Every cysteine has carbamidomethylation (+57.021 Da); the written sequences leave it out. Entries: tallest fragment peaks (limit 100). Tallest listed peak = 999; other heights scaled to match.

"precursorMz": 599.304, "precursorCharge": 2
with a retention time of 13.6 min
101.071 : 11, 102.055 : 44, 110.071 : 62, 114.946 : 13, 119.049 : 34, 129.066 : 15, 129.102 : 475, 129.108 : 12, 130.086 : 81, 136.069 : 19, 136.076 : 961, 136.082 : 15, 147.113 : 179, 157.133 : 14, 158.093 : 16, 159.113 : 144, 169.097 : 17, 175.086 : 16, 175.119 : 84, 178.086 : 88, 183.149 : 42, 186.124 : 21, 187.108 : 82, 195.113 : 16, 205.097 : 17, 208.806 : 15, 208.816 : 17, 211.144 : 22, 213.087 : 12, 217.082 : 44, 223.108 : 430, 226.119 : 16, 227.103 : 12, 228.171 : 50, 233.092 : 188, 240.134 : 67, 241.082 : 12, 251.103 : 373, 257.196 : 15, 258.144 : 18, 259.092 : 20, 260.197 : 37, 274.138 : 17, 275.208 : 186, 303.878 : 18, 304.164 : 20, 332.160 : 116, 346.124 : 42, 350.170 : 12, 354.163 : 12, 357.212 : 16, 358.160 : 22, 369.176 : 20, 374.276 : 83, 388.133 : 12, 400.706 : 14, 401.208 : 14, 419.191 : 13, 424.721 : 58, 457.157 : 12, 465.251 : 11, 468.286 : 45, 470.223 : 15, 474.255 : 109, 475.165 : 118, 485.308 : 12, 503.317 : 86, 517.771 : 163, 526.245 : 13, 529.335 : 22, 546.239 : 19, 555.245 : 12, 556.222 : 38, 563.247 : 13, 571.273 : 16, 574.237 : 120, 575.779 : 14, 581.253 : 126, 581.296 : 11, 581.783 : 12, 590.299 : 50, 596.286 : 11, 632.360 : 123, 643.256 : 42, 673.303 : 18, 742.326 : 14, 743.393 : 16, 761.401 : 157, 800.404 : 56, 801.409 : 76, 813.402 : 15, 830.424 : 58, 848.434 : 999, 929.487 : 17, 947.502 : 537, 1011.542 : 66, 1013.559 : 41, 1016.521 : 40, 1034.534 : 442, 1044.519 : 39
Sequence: YSVSEEEVKK
P(correct): 0.99
Mods: none
Calculated mass: 1196.5925 Da
Backbone bonds with an ion: 9 of 9
Organism: Homo sapiens
Neutral mass: 1196.593 Da
Stretches of unproven order: none
Fragment assignments: 147.113 (y1 +K), 275.208 (y2 +K), 374.276 (y3 +V), 503.317 (y4 +E), 632.360 (y5 +E), 761.401 (y6 +E), 848.434 (y7 +S), 424.721 (y7++), 947.502 (y8 +V), 474.255 (y8++), 1034.534 (y9 +S), 517.771 (y9++), 251.103 (b2 +YS), 350.170 (b3 +V), 526.245 (b9++), 129.102 (y1-H2O), 130.086 (y1-NH3), 257.196 (y2-H2O), 485.308 (y4-H2O), 743.393 (y6-H2O), 830.424 (y7-H2O), 929.487 (y8-H2O), 465.251 (y8-H2O++), 1016.521 (y9-H2O), 233.092 (b2-H2O), 332.160 (b3-H2O), 419.191 (b4-H2O), 223.108 (a2), 590.299 (precursor-H2O++), 159.113 (internal SV-CO), 169.097 (internal SV-H2O), 187.108 (internal SV), 217.082 (internal SE), 228.171 (internal VK), 241.082 (internal EE-H2O), 259.092 (internal EE), 274.138 (internal SVS), 346.124 (internal SEE), 357.212 (internal EVK), 358.160 (internal EEV), 388.133 (internal EEE), 475.165 (internal SEEE), 102.055 (Imm-E), 136.076 (Imm-Y)

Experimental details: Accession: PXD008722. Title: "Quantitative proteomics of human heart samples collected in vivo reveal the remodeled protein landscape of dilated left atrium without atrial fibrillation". Organism(s): Homo sapiens. Recorded for this sample: material: right atrium biopsy; clinical group: mitral valve regurgitation; fraction: 7. The enzyme used for digestion was trypsin. Fragmentation: HCD; instrument: Q Exactive.